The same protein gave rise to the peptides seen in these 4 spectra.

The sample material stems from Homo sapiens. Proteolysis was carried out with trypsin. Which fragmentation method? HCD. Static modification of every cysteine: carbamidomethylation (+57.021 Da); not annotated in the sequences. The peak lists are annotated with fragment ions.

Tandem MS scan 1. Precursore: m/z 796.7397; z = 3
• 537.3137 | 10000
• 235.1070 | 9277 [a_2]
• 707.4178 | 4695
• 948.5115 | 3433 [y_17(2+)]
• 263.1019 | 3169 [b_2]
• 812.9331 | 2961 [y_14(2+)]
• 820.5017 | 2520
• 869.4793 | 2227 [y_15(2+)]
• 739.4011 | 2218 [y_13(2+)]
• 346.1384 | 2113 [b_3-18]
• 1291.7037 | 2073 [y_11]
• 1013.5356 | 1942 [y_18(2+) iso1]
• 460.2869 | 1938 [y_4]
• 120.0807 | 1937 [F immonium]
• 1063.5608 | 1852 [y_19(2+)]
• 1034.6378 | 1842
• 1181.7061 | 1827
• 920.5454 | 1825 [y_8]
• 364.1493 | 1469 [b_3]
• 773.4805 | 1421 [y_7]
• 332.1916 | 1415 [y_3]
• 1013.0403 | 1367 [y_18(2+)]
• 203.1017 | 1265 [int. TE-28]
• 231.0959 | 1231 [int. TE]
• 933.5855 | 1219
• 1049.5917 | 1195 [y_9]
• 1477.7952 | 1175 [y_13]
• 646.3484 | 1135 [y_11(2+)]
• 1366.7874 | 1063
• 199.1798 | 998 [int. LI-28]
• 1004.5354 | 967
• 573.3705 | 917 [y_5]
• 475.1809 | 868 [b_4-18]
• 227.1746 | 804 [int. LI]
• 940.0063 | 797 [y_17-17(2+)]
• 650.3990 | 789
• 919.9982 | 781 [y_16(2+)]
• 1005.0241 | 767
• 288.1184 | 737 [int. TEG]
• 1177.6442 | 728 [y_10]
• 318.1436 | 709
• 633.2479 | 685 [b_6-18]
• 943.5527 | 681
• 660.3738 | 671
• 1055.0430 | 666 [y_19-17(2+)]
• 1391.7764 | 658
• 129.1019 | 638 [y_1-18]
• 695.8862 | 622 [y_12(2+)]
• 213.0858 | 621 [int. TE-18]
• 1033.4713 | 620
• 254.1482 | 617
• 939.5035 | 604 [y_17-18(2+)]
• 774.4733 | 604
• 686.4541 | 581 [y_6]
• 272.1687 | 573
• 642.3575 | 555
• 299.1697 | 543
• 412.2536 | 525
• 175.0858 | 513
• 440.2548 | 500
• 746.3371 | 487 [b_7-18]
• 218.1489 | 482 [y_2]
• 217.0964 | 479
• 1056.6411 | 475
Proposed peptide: DFTEGTLFSVNQEFSLIKNAK
Estimated confidence: 99%
Alternatives: none found

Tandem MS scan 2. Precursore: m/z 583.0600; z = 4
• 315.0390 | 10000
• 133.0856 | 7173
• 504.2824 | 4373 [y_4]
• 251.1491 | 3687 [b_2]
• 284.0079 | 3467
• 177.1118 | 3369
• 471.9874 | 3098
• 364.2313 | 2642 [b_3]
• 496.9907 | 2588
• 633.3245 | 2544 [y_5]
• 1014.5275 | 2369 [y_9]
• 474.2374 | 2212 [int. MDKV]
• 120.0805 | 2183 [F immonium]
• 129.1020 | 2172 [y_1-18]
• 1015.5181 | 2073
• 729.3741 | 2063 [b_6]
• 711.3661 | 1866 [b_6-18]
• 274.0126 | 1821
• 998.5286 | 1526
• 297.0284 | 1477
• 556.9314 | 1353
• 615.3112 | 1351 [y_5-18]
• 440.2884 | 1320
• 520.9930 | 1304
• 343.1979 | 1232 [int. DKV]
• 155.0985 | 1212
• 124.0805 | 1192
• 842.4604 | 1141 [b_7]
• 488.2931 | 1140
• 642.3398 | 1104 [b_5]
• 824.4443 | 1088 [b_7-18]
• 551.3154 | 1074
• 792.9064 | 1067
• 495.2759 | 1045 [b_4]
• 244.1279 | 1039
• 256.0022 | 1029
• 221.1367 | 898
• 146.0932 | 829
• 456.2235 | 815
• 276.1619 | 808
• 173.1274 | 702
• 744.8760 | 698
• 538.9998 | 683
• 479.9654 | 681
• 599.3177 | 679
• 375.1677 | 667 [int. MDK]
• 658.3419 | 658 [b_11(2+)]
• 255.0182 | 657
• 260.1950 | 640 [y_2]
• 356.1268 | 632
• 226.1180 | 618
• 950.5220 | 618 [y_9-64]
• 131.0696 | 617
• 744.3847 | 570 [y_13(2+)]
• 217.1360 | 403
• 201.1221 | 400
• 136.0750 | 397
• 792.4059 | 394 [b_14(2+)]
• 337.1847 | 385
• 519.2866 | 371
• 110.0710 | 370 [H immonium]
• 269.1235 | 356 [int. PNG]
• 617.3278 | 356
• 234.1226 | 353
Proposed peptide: LHLMFSLMDKVPNGIEPM(+15.99)LK
Estimated confidence: 99%
Alternatives: none found

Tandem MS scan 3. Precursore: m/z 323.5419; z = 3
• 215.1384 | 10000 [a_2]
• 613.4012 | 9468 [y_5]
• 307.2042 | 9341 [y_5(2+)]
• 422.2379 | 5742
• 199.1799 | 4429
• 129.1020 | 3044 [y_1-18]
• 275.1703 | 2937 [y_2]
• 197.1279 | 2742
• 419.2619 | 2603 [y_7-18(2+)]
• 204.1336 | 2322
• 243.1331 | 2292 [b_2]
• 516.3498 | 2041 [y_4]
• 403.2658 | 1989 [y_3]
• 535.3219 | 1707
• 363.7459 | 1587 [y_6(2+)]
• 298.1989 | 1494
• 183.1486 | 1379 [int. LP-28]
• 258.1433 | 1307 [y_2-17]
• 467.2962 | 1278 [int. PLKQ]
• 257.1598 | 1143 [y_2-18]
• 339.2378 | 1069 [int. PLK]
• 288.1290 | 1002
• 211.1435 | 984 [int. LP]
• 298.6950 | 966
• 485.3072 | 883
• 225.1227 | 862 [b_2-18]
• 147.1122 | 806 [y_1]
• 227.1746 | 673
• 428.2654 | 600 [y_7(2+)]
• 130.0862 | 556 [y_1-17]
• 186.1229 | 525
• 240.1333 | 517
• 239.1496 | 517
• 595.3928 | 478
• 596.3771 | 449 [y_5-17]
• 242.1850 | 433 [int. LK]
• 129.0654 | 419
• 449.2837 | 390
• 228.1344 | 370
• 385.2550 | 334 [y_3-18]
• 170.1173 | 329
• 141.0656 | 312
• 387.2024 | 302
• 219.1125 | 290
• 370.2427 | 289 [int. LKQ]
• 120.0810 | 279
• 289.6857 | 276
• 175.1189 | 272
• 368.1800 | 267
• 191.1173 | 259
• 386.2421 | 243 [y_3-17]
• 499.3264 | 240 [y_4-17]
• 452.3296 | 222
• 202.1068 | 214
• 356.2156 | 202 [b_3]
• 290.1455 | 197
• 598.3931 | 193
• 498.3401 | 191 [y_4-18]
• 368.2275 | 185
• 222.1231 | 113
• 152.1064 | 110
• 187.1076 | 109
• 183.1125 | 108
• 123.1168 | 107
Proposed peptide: LELPLKQK
Estimated confidence: 99%
Alternatives: none found

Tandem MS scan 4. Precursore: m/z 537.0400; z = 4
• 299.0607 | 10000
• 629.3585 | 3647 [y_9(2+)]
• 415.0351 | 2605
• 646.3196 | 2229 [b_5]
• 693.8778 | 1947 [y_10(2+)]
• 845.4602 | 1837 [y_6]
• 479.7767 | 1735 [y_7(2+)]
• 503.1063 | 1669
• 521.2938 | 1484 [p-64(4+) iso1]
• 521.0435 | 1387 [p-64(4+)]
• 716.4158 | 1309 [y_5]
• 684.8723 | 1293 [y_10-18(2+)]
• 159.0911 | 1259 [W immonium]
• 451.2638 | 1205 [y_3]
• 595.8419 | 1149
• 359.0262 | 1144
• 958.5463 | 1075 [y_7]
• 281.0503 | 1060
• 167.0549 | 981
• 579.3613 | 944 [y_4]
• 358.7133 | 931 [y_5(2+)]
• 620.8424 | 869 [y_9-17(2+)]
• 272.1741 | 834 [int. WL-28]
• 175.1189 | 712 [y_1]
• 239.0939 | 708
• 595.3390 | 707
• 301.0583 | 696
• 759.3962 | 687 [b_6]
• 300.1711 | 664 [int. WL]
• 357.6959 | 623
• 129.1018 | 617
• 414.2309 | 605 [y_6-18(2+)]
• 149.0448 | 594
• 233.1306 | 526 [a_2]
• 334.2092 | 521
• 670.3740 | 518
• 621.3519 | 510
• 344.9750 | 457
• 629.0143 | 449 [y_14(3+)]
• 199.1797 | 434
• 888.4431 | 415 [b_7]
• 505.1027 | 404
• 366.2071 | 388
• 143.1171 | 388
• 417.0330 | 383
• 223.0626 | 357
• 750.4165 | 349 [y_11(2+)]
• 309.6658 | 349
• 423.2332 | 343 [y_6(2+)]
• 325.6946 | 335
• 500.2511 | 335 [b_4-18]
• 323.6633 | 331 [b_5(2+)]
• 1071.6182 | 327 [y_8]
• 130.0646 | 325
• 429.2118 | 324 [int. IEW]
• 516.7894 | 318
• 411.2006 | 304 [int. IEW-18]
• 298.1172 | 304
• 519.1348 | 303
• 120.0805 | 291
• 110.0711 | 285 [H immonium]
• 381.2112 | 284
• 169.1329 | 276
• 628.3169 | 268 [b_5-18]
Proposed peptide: M(+15.99)IKEQIEWLIEHKYIR
Estimated confidence: 99%
Alternatives: none found

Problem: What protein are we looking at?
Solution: Cullin-5 (CUL5, Q93034).

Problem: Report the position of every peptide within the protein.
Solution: LHLMFSLMDKVPNGIEPMLK (293-312), LELPLKQK (385-392), DFTEGTLFSVNQEFSLIKNAK (659-679), MIKEQIEWLIEHKYIR (752-767).

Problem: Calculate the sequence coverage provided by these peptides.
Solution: They cover 65 of 780 residues (8%).